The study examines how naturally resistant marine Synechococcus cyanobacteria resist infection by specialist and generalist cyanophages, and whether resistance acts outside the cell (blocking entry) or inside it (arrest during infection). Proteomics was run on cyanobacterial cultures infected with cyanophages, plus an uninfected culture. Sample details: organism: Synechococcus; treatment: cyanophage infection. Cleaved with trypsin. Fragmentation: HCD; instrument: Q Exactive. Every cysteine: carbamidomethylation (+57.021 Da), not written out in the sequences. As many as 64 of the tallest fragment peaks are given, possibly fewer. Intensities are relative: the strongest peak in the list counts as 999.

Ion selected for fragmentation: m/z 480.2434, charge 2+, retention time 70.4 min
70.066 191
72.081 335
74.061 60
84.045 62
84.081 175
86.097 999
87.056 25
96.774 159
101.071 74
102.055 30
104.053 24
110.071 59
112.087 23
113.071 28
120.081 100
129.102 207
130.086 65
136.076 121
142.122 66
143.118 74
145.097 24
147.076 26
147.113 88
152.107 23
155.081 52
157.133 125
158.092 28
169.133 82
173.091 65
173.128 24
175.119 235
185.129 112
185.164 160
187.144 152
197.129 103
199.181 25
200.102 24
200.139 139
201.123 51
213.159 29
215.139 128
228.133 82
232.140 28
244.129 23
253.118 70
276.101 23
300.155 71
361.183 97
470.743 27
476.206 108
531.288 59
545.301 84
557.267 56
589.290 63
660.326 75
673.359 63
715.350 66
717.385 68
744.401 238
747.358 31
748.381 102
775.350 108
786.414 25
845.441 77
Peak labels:
mz,ion
175.119,y1 +R
232.140,y2 +G
361.183,y3 +E
476.206,y4 +N(deam)
589.290,y5 +I
660.326,y6 +A
775.350,y7 +D
185.129,b2 +LA
300.155,b3 +D
158.092,y1-NH3
157.133,a2
84.045,imm(E-H2O)
86.097,imm(L/I)
102.055,imm(E)
112.087,imm(R-NH3)
First choice: LADAIN(deam)EGR (high, 99%)
PTMs: deamidation on N6 | Chemical formula: C39H66N12O16 | Monoisotopic mass: 958.4720 Da | Mass error: +0.3 ppm | Intensity explained: 35% | Bonds covered: 7 of 8 | Order taken from the database: L1-A2